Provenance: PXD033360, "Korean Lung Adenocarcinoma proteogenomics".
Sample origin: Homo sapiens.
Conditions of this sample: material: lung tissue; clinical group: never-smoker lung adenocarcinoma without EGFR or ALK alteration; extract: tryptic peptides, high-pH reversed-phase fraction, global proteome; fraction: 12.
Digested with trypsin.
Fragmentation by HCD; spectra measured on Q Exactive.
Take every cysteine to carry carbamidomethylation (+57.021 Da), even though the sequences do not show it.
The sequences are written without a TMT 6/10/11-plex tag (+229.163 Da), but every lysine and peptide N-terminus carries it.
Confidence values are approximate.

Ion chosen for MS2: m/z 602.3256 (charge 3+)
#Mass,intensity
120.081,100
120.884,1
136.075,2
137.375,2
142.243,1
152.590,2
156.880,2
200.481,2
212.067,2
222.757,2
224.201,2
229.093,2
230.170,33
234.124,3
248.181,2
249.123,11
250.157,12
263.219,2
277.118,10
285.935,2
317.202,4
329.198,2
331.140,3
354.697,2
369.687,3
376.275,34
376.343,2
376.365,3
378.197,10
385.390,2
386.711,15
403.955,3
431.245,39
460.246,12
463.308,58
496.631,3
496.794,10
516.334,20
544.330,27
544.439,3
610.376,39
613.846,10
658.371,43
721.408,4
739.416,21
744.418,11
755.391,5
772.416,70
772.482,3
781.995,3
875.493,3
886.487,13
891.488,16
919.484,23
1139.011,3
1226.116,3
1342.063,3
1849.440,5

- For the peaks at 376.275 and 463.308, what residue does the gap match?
  The difference is 87.033, which corresponds to serine (S), residue mass 87.032.

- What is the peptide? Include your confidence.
  SNINNFFEFSK
Match confidence: 0.99

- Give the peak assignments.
  y1 +K 376.275
y2 +S 463.308
y3 +F 610.376
y4 +E 739.416
y5 +F 886.487
b1 +S 317.202
b2 +N 431.245
b3 +I 544.330
b4 +N 658.371
b5 +N 772.416
b6 +F 919.484
y4-H2O 721.408
b5-NH3 755.391
a3 516.334
a5 744.418
a6 891.488
internal NN 229.093
internal FE-CO 249.123
internal FE 277.118
F immonium 120.081
cleaved tag 230.170

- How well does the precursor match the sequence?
  By calculation the m/z is 602.3260, which means an error of -0.6 ppm.

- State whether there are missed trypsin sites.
  None.

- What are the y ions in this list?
  y1, y2, y3, y4 and y5.

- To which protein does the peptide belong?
  Nesprin-2 (SYNE2, Q8WXH0), residues 4986 to 4996.